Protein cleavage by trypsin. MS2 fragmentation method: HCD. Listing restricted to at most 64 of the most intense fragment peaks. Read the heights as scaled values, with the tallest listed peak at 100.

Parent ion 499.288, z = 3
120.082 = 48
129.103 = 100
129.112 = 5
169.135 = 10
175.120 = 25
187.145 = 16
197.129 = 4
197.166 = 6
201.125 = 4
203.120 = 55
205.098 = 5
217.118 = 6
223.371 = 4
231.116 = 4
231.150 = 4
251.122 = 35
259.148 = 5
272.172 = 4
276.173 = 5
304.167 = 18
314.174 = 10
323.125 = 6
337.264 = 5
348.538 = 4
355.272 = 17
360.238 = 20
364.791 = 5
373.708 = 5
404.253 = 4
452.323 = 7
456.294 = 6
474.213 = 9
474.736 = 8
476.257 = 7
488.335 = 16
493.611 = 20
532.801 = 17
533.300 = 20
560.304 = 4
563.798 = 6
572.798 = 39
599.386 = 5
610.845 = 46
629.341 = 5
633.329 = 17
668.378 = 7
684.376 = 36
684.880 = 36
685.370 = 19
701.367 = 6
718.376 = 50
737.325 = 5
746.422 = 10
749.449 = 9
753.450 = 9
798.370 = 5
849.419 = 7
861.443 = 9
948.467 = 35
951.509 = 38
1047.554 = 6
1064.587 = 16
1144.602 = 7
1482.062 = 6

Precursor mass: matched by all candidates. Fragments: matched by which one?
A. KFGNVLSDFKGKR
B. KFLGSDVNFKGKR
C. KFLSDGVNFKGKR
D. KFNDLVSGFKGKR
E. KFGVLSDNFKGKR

Answer: E
Matched b and y ion counts: 9 for A, 9 for B, 8 for C, 7 for D and 11 for E.

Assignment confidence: 0.99
Fragment assignments:
* 175.120 = y1 +R
* 360.238 = y3 +GK
* 488.335 = y4 +K
* 749.449 = y6 +NF
* 951.509 = y8 +SD
* 476.257 = y8^2
* 1064.587 = y9 +L
* 532.801 = y9^2
* 610.845 = y11^2 +GV
* 684.376 = y12^2 +F
* 276.173 = b2 +KF
* 259.148 = b2-17
* 560.304 = b10-17^2
* 493.611 = p-17^3
* 304.167 = internal-FGV
* 120.082 = Imm-F
* 533.300 = y9^2 isotope
* 684.880 = y12^2 isotope